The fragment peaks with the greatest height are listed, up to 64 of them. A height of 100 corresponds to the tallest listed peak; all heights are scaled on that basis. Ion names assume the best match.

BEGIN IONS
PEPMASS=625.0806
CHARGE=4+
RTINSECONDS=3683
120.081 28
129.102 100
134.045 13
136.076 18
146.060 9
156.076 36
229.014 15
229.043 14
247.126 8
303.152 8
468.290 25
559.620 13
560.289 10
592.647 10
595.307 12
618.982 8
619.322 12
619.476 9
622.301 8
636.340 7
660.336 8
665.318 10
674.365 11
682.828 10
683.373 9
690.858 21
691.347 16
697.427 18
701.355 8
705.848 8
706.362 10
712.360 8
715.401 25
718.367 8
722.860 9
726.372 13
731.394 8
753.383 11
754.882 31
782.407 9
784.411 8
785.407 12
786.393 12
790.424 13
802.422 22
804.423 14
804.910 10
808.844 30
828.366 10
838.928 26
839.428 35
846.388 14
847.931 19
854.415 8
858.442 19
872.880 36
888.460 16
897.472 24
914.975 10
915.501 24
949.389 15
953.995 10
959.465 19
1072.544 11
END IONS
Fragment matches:
  839.428 b17-NH3^2
  754.882 b15^2
  120.081 F immonium
  838.928 b17-H2O^2
  897.472 b18^2
  690.858 b13^2
  847.931 b17^2
  888.460 b18-H2O^2
  804.423 b16^2
  726.372 b14^2
  134.045 y1
  790.424 y24^3
  953.995 b19^2
  782.407 b7
  247.126 y2
  636.340 b19^3
Candidate peptides:
- KHFNTGPKPNSTAAGVSVIATTALD, 90%
Modified residues: none; Elemental formula: C109H177N31O36; Theoretical neutral mass: 2496.2973 Da; Precursor mass error: -1.6 ppm; Share of listed intensity explained: 28%; Cleavages seen: 11 of 24; Protein's organism: Homo sapiens; Neutral mass: 2496.293 Da; Order taken from the database: H2-P7, K8-A13, A20-A23

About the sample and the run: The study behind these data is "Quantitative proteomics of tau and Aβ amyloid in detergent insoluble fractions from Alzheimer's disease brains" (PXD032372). Taxonomy: Homo sapiens. Proteolytic enzyme: Lys-N. Instrument used: Orbitrap Eclipse. Fragmentation used: HCD.